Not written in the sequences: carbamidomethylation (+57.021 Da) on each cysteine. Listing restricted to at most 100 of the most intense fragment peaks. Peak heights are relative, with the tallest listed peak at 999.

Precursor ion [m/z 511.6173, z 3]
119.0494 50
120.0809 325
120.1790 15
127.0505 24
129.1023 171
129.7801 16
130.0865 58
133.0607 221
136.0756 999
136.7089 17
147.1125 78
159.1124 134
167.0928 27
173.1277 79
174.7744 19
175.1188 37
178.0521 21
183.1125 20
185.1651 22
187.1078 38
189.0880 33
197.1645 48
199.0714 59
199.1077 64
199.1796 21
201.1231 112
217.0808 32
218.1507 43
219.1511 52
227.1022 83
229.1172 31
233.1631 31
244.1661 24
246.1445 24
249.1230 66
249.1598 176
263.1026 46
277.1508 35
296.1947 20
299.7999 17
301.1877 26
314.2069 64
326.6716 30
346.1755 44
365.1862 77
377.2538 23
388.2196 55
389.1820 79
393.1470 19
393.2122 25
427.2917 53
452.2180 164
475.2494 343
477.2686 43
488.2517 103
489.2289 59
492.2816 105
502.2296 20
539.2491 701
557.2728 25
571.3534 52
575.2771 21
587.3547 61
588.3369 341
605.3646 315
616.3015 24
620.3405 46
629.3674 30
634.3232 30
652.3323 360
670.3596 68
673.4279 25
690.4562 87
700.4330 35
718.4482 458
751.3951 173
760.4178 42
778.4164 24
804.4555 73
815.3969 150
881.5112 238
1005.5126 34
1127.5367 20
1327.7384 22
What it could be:
1) KYTVLLYLSSM[Oxidation]AK - 0.99
Modifications: oxidation on M11
Elemental formula: C71H117N15O20S
Monoisotopic mass: 1531.8320 Da
Intensity explained: 66%
Bonds covered: 10 of 12
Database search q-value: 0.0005
Observed mass: 1531.830 Da
Explained peaks:
- y1-H2O, 129.1023
- y1-NH3, 130.0865
- imm. Y, 136.0756
- y1, 147.1125
- y2-NH3, 201.1231
- y2, 218.1507
- internal TVL-H2O, 296.1947
- y3-CH4SO, 301.1877
- internal TVL, 314.2069
- y6++, 326.6716
- y3, 365.1862
- y4-CH4SO, 388.2196
- internal SSM[Oxidation]A, 393.1470
- b3, 393.2122
- internal TVLL, 427.2917
- y4, 452.2180
- b4-NH3, 475.2494
- internal YTVL, 477.2686
- b4, 492.2816
- y5, 539.2491
- b5-H2O, 587.3547
- b5-NH3, 588.3369
- b5, 605.3646
- y6-H2O, 634.3232
- y6, 652.3323
- a6, 690.4562
- b6-H2O, 700.4330
- b6, 718.4482
- y7-CH4SO, 751.3951
- y7, 815.3969
- b7, 881.5112

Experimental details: The analysed material came from Flavobacterium johnsoniae. Proteins were cut into peptides with trypsin. MS instrument: Q Exactive Plus. Charge deconvolution was applied to those fragments whose charge was readable.